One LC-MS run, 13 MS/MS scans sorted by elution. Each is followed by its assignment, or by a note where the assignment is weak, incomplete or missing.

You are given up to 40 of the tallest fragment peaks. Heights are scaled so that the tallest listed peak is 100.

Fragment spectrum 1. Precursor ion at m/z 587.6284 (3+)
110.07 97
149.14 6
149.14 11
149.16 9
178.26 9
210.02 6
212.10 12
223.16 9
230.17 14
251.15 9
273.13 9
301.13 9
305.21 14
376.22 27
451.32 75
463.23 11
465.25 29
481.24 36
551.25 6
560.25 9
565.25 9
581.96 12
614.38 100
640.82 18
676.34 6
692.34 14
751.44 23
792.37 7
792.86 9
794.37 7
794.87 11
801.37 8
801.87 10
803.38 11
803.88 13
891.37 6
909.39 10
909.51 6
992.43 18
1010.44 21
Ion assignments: 110.07 imm(H), 273.13 int(HY-CO), 301.13 int(HY), 305.21 cleaved tag, 376.22 y3++, 451.32 y1, 465.25 b1, 565.25 b7-H2O++, 614.38 y2, 692.34 b3, 751.44 y3, 891.37 b5-H2O, 909.39 b5, 909.51 y5, 992.43 b6-H2O, 1010.44 b6
Best hit: [TMTpro]-C[Carbamidomethyl]P[Oxidation]NC[Carbamidomethyl]GTHYK[TMTpro]
Probability correct: 75%

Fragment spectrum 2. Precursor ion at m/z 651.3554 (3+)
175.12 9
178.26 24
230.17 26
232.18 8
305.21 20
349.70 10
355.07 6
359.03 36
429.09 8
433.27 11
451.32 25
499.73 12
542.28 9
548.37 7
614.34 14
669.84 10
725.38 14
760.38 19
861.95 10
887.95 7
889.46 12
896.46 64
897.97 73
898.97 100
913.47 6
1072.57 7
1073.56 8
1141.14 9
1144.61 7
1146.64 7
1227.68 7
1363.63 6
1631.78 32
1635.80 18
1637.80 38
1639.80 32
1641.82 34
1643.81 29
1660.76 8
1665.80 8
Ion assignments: nothing assigned
Best hit: unassigned

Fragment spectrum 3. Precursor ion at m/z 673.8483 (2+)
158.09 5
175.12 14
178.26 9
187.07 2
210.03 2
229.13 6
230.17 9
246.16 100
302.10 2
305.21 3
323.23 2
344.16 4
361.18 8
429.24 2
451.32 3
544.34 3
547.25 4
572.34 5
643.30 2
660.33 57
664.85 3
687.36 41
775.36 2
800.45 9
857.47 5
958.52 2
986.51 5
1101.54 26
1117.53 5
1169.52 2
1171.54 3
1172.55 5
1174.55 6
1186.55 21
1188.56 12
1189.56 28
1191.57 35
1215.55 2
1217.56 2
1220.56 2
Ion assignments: 158.09 y1-NH3, 175.12 y1, 187.07 int(GE), 229.13 y2-NH3, 246.16 y2, 302.10 int(GED), 305.21 cleaved tag, 344.16 y3-NH3, 361.18 y3, 544.34 a3, 547.25 y5, 572.34 b3, 643.30 y6-NH3, 660.33 y6, 664.85 precursor-H2O++, 687.36 b4, 775.36 y7, 800.45 b5, 857.47 b6, 958.52 a7, 986.51 b7, 1101.54 b8
Best hit: [TMTpro]-N[Ammonia-loss]GLDLGEDAR
Probability correct: 70%

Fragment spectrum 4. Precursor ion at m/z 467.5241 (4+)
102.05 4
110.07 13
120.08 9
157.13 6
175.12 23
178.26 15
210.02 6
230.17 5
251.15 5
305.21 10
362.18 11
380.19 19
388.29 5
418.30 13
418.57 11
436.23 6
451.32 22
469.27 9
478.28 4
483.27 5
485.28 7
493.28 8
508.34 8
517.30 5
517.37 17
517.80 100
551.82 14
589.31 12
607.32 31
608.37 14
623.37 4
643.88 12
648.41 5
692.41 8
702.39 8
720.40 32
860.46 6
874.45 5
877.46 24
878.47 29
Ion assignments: 102.05 a1, 110.07 imm(H), 175.12 y1, 251.15 int(LH), 305.21 cleaved tag, 362.18 b3-H2O, 380.19 b3, 469.27 y5++, 478.28 int(LHIN), 493.28 b4, 517.80 y6++, 589.31 b5-H2O, 607.32 b5, 692.41 a6, 702.39 b6-H2O, 720.40 b6
Best hit: ELHINLIPSK[TMTpro]QDR
Probability correct: 99%

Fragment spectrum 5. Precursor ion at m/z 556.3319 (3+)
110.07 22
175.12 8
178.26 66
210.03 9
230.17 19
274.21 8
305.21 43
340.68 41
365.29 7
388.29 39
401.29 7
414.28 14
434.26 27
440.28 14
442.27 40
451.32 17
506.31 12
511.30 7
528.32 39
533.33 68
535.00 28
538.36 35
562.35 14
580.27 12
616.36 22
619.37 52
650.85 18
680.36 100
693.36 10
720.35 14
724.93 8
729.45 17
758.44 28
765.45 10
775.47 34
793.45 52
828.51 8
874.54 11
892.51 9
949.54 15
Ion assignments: 305.21 cleaved tag, 434.26 b1, 451.32 y1, 533.33 b2, 535.00 precursor-CH4SO+++, 562.35 y2, 616.36 b3-CH4SO, 619.37 y3, 680.36 b3, 729.45 b4-CH4SO, 758.44 y5-NH3, 765.45 a4, 775.47 y5, 793.45 b4, 874.54 y6, 892.51 b5, 949.54 b6
Best hit: [TMTpro]-EVM[Oxidation]IVGVGE[Dehydrated]K[TMTpro]
Probability correct: 90%

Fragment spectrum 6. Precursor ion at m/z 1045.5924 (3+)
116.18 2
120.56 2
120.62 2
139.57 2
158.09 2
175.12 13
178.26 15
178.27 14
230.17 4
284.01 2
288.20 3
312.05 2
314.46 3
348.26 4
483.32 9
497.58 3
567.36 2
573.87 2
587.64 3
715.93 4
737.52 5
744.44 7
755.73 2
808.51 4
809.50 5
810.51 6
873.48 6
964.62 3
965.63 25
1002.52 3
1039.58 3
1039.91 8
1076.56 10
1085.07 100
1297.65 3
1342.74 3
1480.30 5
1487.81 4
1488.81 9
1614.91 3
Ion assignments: 158.09 y1-NH3, 175.12 y1, 288.20 y2, 483.32 b3++, 567.36 b5++, 737.52 b1, 744.44 y7, 873.48 y8, 965.63 b3, 1002.52 y9, 1039.58 precursor-NH3+++, 1039.91 precursor-NH3+++ M+1, 1076.56 y20-NH3++, 1085.07 y20++, 1342.74 y12
Best hit: [TMTpro]-K[TMTpro]LDPAQSASRENLLEEQGSIALR as its M+1 isotope
Probability correct: 90%

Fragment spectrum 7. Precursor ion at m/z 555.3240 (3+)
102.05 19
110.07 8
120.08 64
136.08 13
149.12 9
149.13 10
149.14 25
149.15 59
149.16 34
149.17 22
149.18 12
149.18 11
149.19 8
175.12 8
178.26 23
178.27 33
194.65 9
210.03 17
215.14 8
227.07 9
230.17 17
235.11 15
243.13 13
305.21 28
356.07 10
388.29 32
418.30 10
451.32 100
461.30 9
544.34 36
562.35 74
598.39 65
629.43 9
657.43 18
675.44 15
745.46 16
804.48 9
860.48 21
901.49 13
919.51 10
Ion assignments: 102.05 a1, 120.08 imm(F), 215.14 int(LE-CO), 243.13 int(LE), 305.21 cleaved tag, 451.32 y1, 544.34 b2-H2O, 562.35 b2, 598.39 y2, 657.43 b3-H2O, 675.44 b3, 745.46 y3, 804.48 b4, 860.48 y4, 901.49 b5-H2O, 919.51 b5
Best hit: EK[TMTpro]LEDFFK[TMTpro]
Probability correct: 99%

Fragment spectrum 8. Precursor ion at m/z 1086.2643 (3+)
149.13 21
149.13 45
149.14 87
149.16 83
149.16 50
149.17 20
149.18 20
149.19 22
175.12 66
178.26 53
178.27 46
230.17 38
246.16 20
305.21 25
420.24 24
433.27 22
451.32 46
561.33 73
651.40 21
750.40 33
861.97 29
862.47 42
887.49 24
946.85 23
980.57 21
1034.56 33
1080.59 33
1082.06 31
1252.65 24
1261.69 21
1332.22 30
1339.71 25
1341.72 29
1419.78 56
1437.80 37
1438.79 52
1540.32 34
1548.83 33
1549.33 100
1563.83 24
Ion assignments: 175.12 y1, 246.16 y2, 305.21 cleaved tag, 420.24 b1, 861.97 y16++, 862.47 y16++ M+1, 980.57 y9, 1419.78 y14-H2O, 1437.80 y14, 1438.79 y14 M+1
Best hit: [TMTpro]-DK[TMTpro]LEYFEERPFAAASIGQVHLAR as its M+1 isotope
Probability correct: 40%

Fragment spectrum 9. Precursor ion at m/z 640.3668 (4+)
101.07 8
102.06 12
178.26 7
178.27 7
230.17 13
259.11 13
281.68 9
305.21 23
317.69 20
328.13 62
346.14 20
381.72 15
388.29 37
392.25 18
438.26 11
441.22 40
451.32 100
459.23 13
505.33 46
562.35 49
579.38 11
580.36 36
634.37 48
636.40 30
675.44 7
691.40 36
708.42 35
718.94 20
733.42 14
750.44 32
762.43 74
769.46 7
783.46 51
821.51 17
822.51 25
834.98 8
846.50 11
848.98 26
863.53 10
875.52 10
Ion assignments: nothing assigned
Best hit: none found

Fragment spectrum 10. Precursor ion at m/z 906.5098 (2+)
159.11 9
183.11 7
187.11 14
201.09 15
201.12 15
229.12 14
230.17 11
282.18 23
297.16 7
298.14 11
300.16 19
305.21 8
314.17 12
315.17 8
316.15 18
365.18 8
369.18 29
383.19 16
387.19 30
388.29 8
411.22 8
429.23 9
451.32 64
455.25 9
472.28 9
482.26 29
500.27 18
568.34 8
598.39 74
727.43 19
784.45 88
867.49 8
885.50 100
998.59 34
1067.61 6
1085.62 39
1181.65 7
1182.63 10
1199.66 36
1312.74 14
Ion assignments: 159.11 int(SV-CO), 183.11 b2-H2O, 187.11 int(SV), 201.09 int(EA), 201.12 b2, 229.12 int(VE), 282.18 b3-H2O, 297.16 int(LNS-H2O), 298.14 int(SVE-H2O), 300.16 int(VEA), 305.21 cleaved tag, 314.17 int(EAL), 315.17 int(LNS), 316.15 int(SVE), 387.19 int(SVEA), 411.22 b4-H2O, 429.23 b4, 451.32 y1, 472.28 a5, 482.26 b5-H2O, 500.27 b5, 598.39 y2, 727.43 y3, 784.45 y4, 867.49 y5-H2O, 885.50 y5, 998.59 y6, 1067.61 y7-H2O, 1085.62 y7, 1181.65 y8-H2O, 1182.63 y8-NH3, 1199.66 y8, 1312.74 y9
Best hit: LSVEALNSLTGEFK[TMTpro]
Probability correct: 99%

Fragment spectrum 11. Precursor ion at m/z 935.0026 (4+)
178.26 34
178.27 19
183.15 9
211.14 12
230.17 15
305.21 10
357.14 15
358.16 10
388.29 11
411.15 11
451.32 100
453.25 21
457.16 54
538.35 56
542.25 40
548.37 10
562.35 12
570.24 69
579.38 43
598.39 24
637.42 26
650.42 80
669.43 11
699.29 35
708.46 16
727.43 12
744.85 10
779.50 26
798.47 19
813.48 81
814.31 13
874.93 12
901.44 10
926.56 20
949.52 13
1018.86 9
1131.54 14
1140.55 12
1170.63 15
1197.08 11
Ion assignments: 305.21 cleaved tag, 451.32 y1, 453.25 int(PINQ), 538.35 y2, 637.42 y3, 708.46 y4, 744.85 b10++, 779.50 y5, 874.93 b12++, 901.44 b13-H2O++, 949.52 b6, 1131.54 b18-H2O++, 1140.55 b18++, 1197.08 b19++
Best hit: [TMTpro]-EVESVTPEH[Oxidation]C[Carbamidomethyl]IFASNTSALPINQIAAVSK[TMTpro]
Probability correct: 20%
Alternatives: [TMTpro]-EVESVTP[Oxidation]EHC[Carbamidomethyl]IFASNTSALPINQIAAVSK[TMTpro] (prob. 20%)

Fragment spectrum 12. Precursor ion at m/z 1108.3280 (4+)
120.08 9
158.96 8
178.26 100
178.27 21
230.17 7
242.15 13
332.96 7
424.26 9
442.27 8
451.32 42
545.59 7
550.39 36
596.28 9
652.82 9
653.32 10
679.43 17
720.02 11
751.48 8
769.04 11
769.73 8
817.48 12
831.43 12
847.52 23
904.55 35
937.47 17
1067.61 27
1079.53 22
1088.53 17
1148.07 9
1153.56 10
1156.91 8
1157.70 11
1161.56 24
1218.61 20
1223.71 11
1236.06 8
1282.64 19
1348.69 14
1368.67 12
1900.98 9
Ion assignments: 120.08 imm(F), 242.15 int(LQ), 424.26 y5++, 442.27 b1, 451.32 y1, 550.39 y2, 596.28 b7++, 652.82 b8++, 653.32 b8++ M+1, 679.43 y3, 831.43 b11++, 847.52 y5, 904.55 y6, 937.47 b13++, 1067.61 y7, 1079.53 b17-H2O++, 1088.53 b17++, 1153.56 b18-NH3++, 1218.61 b19++, 1223.71 y9, 1282.64 b20++, 1368.67 b22++
Best hit: [TMTpro]-HFAC[Carbamidomethyl]EQNLLSR[Deamidated]PDGSASFLQGDTSVLAGVYGPAEVK[TMTpro]
Probability correct: 25%
Alternatives: [TMTpro]-HFAC[Carbamidomethyl]EQN[Deamidated]LLSRPDGSASFLQGDTSVLAGVYGPAEVK[TMTpro] (prob. 5%)

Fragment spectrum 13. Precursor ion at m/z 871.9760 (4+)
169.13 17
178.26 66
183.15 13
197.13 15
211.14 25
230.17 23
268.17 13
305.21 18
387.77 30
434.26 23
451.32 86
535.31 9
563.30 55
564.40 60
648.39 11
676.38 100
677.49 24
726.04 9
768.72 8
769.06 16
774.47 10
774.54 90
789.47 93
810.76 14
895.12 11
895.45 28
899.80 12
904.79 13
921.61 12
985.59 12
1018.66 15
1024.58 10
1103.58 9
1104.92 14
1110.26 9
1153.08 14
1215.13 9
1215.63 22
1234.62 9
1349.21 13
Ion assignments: 169.13 int(PV-CO), 183.15 int(IP-CO), 197.13 int(PV), 211.14 int(IP), 268.17 int(PVA), 305.21 cleaved tag, 387.77 y4++, 434.26 b1, 451.32 y1, 535.31 a2, 563.30 b2, 564.40 y2, 648.39 a3, 676.38 b3, 677.49 y3, 774.54 y4, 789.47 b4, 921.61 y5, 985.59 b6, 1018.66 y6, 1215.13 y15++, 1215.63 y15++ M+1
Best hit: [TMTpro]-EEIIPVAPEYDK[TMTpro]SGEYPFPLIK[TMTpro] + a calcium ion in place of two protons (+37.947 Da) (site open)
Probability correct: 90%

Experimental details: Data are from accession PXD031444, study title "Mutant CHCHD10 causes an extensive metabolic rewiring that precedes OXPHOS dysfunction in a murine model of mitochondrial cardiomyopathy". Sample: Mus musculus. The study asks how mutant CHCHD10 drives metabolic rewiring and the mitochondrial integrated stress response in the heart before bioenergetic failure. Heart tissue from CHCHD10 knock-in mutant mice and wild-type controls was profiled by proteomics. Experimental condition: material: heart. Protease for the digest: trypsin. Instrument: Orbitrap Fusion Lumos; fragmentation: HCD.